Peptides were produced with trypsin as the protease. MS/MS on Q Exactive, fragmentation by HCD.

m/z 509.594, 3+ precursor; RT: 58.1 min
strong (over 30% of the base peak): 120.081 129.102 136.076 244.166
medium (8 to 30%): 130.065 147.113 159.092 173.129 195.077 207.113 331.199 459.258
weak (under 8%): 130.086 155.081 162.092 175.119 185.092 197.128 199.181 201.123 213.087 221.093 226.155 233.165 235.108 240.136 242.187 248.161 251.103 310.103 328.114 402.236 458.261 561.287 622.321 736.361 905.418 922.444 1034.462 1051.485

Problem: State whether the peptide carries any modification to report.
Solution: No, nothing to report.

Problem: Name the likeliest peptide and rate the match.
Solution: FSLKEWNYGASPK
ID confidence: 99%

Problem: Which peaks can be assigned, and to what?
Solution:
120.081	imm(F)
129.102	y1-H2O
130.086	y1-NH3
136.076	imm(Y)
147.113	y1
159.092	imm(W)
173.129	internal SL-CO
185.092	internal SP
201.123	internal SL
207.113	a2
221.093	internal YG
226.155	y2-H2O
235.108	b2
242.187	internal LK
244.166	y2
331.199	y3
402.236	y4
458.261	internal SLKE
459.258	y5
622.321	y6
736.361	y7
905.418	y8-NH3
922.444	y8
1034.462	y9-NH3
1051.485	y9

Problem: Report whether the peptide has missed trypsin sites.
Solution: 1 missed: after K4.

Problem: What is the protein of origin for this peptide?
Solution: lipoate--protein ligase (TDE_2647, Q73JC8), residues 235 to 247.

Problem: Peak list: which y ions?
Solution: y1, y2, y3, y4, y5, y6, y7, y8 and y9.

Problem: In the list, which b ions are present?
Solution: b2.